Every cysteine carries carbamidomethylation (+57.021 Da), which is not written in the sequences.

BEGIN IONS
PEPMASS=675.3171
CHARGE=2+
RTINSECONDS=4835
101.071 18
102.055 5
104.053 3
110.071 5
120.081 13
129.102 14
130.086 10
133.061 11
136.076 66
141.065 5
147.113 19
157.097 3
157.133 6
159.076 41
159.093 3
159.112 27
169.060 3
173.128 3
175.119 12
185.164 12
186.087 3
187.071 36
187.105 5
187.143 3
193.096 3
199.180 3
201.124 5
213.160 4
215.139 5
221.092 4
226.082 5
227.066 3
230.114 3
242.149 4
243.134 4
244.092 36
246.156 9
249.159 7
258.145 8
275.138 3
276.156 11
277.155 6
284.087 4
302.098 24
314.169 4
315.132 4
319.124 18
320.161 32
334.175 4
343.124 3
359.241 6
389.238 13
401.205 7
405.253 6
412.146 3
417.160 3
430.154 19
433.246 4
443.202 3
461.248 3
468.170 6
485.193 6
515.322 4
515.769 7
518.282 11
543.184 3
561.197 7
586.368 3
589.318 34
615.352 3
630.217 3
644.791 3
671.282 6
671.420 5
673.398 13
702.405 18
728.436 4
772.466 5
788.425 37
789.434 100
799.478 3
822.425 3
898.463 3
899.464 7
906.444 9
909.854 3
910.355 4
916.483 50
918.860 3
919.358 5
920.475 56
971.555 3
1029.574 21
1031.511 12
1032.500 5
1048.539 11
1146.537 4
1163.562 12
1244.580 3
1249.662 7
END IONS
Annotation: 147.113 y1, 276.156 y2, 389.238 y3, 518.282 y4, 589.318 y5, 702.405 y6, 789.434 y7, 920.475 y8, 1048.539 y9, 1163.562 y10, 187.071 b2, 302.098 b3, 430.154 b4, 561.197 b5, 129.102 y1-H2O, 130.086 y1-NH3, 258.145 y2-H2O, 1031.511 y9-NH3, 515.769 y9-H2O 2+, 1146.537 y10-NH3, 169.060 b2-H2O, 284.087 b3-H2O, 412.146 b4-H2O, 543.184 b5-H2O, 630.217 b6-H2O, 159.076 a2, 173.128 int(SI-CO), 201.124 int(SI), 215.139 int(EI-CO), 243.134 int(EI), 244.092 int(DQ), 314.169 int(IAE), 315.132 int(ADQ), 401.205 int(SIAE), 101.071 Imm-Q, 102.055 Imm-E, 104.053 Imm-M
Rank 1: DADQMSIAEIEK, 99%
PTMs: none; Chemical formula: C55H92N14O23S; Precursor mass error: +1.2 ppm; Explained intensity: 52%; Cleavages seen: 10 of 11; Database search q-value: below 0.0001; Order not shown by the fragments: D1-A2
Probable second peptide in the scan: VGYLQDSNLIAR, 2+, precursor 674.87. Ions: 157.097 b2, 175.119 y1, 246.156 y2, 320.161 b3, 359.241 y3, 433.246 b4, 586.368 y5, 673.398 y6, 788.425 y7, 916.483 y8, 1029.574 y9

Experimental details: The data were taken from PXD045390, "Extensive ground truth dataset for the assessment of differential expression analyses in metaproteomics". The peptides come from proteins digested with trypsin. Spectra were recorded on Orbitrap Exploris 480 using HCD fragmentation.